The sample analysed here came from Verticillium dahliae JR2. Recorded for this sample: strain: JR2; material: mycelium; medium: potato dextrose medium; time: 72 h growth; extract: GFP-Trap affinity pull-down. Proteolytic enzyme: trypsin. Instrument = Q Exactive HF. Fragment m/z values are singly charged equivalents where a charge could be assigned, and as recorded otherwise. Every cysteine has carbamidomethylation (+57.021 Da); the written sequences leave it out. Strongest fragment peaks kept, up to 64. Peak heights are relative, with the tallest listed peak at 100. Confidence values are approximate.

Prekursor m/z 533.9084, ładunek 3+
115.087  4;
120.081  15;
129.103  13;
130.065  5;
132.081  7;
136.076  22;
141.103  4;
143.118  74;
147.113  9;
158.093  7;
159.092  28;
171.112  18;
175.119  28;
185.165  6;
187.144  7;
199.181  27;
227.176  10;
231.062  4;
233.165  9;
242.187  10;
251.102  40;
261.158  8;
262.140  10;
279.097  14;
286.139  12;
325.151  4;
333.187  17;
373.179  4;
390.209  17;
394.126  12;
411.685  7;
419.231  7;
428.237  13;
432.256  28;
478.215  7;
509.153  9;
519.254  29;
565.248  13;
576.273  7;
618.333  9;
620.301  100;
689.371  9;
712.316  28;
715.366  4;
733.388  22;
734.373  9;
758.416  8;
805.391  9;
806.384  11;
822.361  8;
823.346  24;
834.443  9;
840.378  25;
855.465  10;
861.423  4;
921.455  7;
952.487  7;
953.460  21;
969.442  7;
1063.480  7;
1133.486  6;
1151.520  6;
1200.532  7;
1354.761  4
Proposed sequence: AVDYDDSTLTENTR
Posterior probability: 0.99
Modifications: none | Molecular formula: C65H102N18O29 | Calculated monoisotopic mass: 1598.7060 Da | Bonds covered: 10 of 13 | Neutral mass: 1598.703 Da | Stretches of unproven order: A1-V2, N12-T13
Fragment matches: 136.076 (Imm-Y) | 143.118 (a2) | 158.093 (y1-NH3) | 171.112 (b2) | 175.119 (y1) | 231.062 (int. DD) | 251.102 (int. DY-CO) | 279.097 (int. DY) | 286.139 (b3) | 373.179 (y3-NH3) | 390.209 (y3) | 394.126 (int. DYD) | 509.153 (int. DYDD) | 519.254 (y4) | 576.273 (y10++) | 620.301 (y5) | 715.366 (y6-H2O) | 733.388 (y6) | 834.443 (y7) | 921.455 (y8) | 1133.486 (y10-H2O) | 1151.520 (y10)